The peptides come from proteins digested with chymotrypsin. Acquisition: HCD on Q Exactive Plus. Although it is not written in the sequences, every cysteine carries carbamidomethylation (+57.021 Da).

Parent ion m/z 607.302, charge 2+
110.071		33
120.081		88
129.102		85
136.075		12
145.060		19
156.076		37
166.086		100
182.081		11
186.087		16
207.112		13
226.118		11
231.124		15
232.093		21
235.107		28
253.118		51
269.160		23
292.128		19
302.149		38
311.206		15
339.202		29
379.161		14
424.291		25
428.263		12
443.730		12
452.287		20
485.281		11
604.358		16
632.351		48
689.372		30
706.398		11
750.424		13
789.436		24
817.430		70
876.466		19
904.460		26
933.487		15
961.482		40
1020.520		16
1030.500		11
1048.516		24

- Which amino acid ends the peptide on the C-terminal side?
  Phenylalanine, F.

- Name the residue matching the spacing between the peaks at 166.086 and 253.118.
  That is a gap of 87.032, so it matches serine (S) (residue mass 87.032).

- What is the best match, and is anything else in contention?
  1. ARLSGFGQSGSF (prob. 0.99)

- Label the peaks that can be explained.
  m/z 166.09: y1
m/z 253.12: y2
m/z 428.26: b4
m/z 485.28: b5
m/z 632.35: b6
m/z 689.37: b7
m/z 817.43: b8
m/z 904.46: b9
m/z 961.48: b10
m/z 1048.52: b11
m/z 235.11: y2-H2O
m/z 292.13: y3-H2O
m/z 379.16: y4-H2O
m/z 443.73: b9-H2O(2+)
m/z 1030.50: b11-H2O
m/z 604.36: a6
m/z 789.44: a8
m/z 876.47: a9
m/z 933.49: a10
m/z 1020.52: a11
m/z 145.06: internal-SG
m/z 186.09: internal-GQ
m/z 232.09: internal-SGS
m/z 120.08: imm F

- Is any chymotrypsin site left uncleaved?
  Count: 2. Location: after L3 and F6.

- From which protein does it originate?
  Alpha-methylacyl-CoA racemase (AMACR, Q9UHK6), residues 105 to 116.

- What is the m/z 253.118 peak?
  The ion at m/z 253.118 is y2, corresponding to the last 2 residues (SF), charge 1+.

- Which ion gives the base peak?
  The ion at m/z 166.086 is y1, corresponding to the last residue (F), charge 1+.